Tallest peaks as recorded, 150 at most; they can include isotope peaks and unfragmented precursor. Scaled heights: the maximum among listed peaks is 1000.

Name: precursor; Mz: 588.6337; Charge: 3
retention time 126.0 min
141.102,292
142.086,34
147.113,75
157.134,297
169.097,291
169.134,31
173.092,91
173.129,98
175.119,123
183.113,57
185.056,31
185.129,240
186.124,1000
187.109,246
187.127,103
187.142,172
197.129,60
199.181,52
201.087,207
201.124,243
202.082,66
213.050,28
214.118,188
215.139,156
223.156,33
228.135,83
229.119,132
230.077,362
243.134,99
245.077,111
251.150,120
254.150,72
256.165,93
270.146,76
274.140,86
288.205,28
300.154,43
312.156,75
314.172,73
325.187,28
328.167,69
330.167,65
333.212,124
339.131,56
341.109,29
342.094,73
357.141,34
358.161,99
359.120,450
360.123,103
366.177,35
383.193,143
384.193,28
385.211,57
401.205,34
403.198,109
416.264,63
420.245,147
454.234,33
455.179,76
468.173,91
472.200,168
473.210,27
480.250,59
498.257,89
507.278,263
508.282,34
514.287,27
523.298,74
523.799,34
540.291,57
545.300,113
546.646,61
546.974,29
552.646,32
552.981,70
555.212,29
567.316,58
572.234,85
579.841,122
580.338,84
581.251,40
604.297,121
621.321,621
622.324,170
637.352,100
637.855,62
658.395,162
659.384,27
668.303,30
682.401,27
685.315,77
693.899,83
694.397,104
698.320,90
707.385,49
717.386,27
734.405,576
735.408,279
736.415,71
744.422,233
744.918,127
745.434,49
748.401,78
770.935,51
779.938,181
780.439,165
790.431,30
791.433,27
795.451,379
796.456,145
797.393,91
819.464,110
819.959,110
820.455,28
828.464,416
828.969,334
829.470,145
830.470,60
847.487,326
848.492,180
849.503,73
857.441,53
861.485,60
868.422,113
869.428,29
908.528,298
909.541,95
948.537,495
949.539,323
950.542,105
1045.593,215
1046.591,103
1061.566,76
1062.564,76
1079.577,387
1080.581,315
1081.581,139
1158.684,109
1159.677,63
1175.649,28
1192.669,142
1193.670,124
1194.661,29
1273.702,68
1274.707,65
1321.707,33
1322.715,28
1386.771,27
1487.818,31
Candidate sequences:
1. NVNDELMTLLNSSK(+58.01)K - 65%
2. NVNDELMTLLNSSKK(+58.01) - 10%
The fragments leave the site open.
Assigned peaks (top candidate): y1 147.113, a2 186.124, a2 M+1 187.127, b2 214.118, y2 333.212, internal-NDE-H2O 341.109, internal-DEL 358.161, internal-NDE 359.120, internal-NDE M+1 360.123, y3 420.245, y4 507.278, y4 M+1 508.282, y9++ 540.291, b5 572.234, y5-NH3 604.297, y5 621.321, y5 M+1 622.324, b6 685.315, y6-NH3 717.386, y6 734.405, y6 M+1 735.408, y6 M+2 736.415, y7 847.487, y7 M+1 848.492, y7 M+2 849.503, y8 948.537, y8 M+1 949.539, y8 M+2 950.542, y9-H2O 1061.566, y9-H2O M+1 1062.564, y9 1079.577, y9 M+1 1080.581, y9 M+2 1081.581, y10 1192.669, y10 M+1 1193.670, y11 1321.707, y11 M+1 1322.715

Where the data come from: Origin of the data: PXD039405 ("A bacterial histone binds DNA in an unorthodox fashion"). The sample: organism: Bdellovibrio bacteriovorus; material: cells; extract: whole cell extract; method: Q Exactive, HCD, 120 min gradient. Cleaved with trypsin. Precursors were fragmented using HCD.